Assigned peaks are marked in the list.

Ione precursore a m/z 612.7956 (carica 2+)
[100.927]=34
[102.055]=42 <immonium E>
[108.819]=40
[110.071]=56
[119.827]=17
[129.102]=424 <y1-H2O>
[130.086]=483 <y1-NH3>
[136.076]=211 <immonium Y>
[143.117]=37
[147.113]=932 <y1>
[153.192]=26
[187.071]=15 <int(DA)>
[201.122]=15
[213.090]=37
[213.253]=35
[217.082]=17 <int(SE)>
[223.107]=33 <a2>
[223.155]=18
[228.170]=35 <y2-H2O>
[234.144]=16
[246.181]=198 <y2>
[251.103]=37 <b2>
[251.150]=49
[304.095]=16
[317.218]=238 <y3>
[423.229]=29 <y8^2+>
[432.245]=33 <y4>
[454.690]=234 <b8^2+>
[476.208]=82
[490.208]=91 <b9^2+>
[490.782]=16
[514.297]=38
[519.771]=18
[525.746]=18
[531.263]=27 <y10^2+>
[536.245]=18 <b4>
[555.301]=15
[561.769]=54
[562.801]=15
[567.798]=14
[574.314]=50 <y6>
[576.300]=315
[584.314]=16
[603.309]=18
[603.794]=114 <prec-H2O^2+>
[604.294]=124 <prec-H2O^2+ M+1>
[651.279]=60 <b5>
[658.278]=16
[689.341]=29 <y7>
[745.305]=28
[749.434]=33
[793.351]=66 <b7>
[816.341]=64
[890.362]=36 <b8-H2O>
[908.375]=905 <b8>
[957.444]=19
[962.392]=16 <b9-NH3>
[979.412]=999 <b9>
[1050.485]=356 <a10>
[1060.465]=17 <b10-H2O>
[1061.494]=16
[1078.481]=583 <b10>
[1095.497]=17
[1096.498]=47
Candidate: YSERDAADAVK
Assignment confidence: very high
Next best: none close
Modified residues: none
Calculated monoisotopic mass: 1223.5782 Da
Explained intensity: 84%
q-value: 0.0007
Peptide ends: one end was not made by the enzyme
Residues the ladder does not order: none

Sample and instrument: Sample source (organism): Mus musculus. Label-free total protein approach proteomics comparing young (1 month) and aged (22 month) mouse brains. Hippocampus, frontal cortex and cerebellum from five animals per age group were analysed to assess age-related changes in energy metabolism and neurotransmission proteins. The sample: strain: C57BL/10J; extract: SDS lysate, MED FASP LysC and trypsin digest. Protease: trypsin. Instrument = Q Exactive HF; fragmentation = HCD.